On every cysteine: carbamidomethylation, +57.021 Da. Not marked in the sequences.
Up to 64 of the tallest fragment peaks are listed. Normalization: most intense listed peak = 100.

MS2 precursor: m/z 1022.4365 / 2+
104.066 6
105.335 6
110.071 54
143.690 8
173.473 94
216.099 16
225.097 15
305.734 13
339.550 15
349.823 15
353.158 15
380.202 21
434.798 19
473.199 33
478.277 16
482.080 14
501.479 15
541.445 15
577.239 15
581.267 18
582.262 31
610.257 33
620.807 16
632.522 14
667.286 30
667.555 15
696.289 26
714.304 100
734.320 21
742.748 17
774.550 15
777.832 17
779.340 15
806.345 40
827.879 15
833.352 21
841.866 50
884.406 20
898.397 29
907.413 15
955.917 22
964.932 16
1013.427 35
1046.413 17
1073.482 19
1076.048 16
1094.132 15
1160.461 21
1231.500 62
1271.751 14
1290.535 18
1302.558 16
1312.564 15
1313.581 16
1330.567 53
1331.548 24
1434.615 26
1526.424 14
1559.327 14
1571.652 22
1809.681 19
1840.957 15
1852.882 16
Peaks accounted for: [(577.24, "y6"), (714.30, "y7 +H"), (884.41, "y9 +AV"), (1290.54, "y12 +YEN"), (1434.62, "y14 +GS"), (1571.65, "y15 +H"), (907.41, "y16²⁺ +K(+114.04)"), (964.93, "y17²⁺ +D"), (473.20, "b3 +DDK(+114.04)"), (610.26, "b4 +H"), (667.29, "b5 +G"), (1046.41, "b8 +SYE"), (1160.46, "b9 +N"), (1231.50, "b10 +A"), (1330.57, "b11 +V"), (734.32, "b12²⁺ +H"), (777.83, "b13²⁺ +S"), (806.35, "b14²⁺ +G"), (841.87, "b15²⁺ +A"), (898.40, "b16²⁺ +L"), (955.92, "b17²⁺ +D"), (696.29, "y7-H2O"), (1312.56, "b11-H2O"), (833.35, "b15-NH3²⁺"), (582.26, "a4"), (1013.43, "precursor-H2O²⁺"), (216.10, "SGA internal"), (225.10, "HS internal"), (353.16, "HSGA internal"), (380.20, "K(+114.04)H internal"), (110.07, "imm H")]
Assignment: DDK(+114.04)HGSYENAVHSGALDD
Conf.: 0.99
Could also be: none found
Chemical formula: C83H122N26O35 | Calculated mass: 2042.8566 Da | Mass error: +0.9 ppm | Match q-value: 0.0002 | Source protein: T-complex protein 1 subunit alpha (Tcp1, P11983) | Location: 539-556 | Organism: Mus musculus | Measured neutral mass: 2042.858 Da | Stretches of unproven order: Y7-E8

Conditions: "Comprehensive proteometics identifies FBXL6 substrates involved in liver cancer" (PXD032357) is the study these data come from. The specimen is from Mus musculus. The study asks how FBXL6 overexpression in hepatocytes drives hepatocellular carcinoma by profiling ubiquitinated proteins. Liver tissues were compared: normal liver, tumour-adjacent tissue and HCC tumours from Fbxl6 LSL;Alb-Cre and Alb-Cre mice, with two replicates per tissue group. Sample conditions: material: liver tissue; health: hepatocellular carcinoma. Protein digestion was performed with trypsin. Mass spectrometer: Orbitrap Fusion. Fragmentation method: HCD.